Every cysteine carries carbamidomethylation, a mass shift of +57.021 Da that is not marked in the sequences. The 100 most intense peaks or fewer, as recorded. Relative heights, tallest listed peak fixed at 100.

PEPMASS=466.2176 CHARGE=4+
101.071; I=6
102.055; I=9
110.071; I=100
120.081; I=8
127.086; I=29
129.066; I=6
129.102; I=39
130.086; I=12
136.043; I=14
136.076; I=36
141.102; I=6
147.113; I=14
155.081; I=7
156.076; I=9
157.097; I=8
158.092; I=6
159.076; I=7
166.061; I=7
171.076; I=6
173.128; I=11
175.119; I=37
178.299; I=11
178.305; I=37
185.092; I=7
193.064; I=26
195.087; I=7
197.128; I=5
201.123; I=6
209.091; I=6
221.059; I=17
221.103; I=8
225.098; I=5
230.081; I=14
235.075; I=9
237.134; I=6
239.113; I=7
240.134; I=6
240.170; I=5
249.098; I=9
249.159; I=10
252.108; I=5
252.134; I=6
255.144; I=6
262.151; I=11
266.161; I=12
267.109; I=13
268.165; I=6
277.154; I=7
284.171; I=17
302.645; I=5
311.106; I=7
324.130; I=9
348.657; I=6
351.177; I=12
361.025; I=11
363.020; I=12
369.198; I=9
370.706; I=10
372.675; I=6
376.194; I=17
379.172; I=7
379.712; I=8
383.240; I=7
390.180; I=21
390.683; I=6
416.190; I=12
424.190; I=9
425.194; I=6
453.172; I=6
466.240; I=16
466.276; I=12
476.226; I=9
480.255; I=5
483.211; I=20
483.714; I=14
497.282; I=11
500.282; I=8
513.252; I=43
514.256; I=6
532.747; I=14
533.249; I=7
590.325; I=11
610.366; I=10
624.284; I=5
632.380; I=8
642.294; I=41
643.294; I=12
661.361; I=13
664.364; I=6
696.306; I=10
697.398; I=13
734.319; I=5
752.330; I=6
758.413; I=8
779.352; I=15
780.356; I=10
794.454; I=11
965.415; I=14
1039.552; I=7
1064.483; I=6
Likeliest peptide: LYM[Oxidation]SSTVVGEHEHNSR
ID confidence: 99%
Other candidates: none found
Modifications: oxidation on M3; Calculated mass: 1860.8425 Da; Error: -0.6 ppm; Intensity explained: 41%; Cleavages seen: 10 of 15; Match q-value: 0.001; Measured neutral mass: 1860.841 Da; Stretches of unproven order: L1-Y2, S4-V7, G9-E10
Fragment matches: 175.119 [y1+] | 262.151 [y2+] | 376.194 [y3+] | 513.252 [y4+] | 642.294 [y5+] | 779.352 [y6+] | 390.180 [y6++] | 965.415 [y8+] | 483.211 [y8++] | 1064.483 [y9+] | 532.747 [y9++] | 277.154 [b2+] | 424.190 [b3+] | 158.092 [y1-NH3+] | 624.284 [y5-H2O+] | 249.159 [a2+] | 324.130 [internal GEH] | 453.172 [internal GEHE] | 102.055 [imm E] | 110.071 [imm H] | 136.076 [imm Y] | 390.683 [y6++ isotope] | 425.194 [b3+ isotope] | 483.714 [y8++ isotope] | 514.256 [y4+ isotope] | 533.249 [y9++ isotope] | 643.294 [y5+ isotope] | 780.356 [y6+ isotope]

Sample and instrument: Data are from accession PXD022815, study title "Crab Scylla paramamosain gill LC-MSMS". Taxon: Scylla paramamosain. Peptides were generated by digestion with trypsin. Precursors were fragmented using HCD; instrument: Orbitrap Fusion Lumos.